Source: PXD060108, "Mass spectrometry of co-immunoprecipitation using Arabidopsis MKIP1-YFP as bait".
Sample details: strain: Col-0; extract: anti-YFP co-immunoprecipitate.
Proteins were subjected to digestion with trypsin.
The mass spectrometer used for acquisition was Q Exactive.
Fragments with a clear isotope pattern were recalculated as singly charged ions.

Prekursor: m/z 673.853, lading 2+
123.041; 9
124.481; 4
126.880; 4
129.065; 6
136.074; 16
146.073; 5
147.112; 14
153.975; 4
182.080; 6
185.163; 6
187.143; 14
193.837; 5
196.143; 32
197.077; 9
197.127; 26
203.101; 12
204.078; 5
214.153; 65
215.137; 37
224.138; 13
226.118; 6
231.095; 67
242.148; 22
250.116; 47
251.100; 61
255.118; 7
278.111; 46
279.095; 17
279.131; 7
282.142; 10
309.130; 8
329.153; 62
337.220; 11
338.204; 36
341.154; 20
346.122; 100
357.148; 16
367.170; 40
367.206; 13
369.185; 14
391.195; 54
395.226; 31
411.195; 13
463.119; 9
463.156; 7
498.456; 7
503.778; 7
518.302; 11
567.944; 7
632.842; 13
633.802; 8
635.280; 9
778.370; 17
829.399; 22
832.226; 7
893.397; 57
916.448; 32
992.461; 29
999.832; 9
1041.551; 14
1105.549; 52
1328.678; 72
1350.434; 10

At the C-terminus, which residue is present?
Lysine, symbol K.

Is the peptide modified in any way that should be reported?
Yes; oxidation on M8.

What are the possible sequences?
{"QILVDLQM(+15.99)ENK": "confident, 99%"}

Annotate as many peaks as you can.
147.112: y1
214.153: a2
224.138: b2-H2O
242.148: b2
337.220: b3-H2O
338.204: b3-NH3
778.370: y6
829.399: y7-CH4SO
893.397: y7
992.461: y8
1041.551: y9-CH4SO
1105.549: y9

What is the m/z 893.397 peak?
m/z 893.397 is labelled y7, which refers to the last 7 residues (DLQMENK), charge 1+.

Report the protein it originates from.
Small ribosomal subunit protein uS13c (RPS13, P42732), residues 78 to 88 (other genes whose proteins hold it: 1).

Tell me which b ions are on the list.
b2.

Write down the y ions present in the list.
y1, y6, y7, y8 and y9.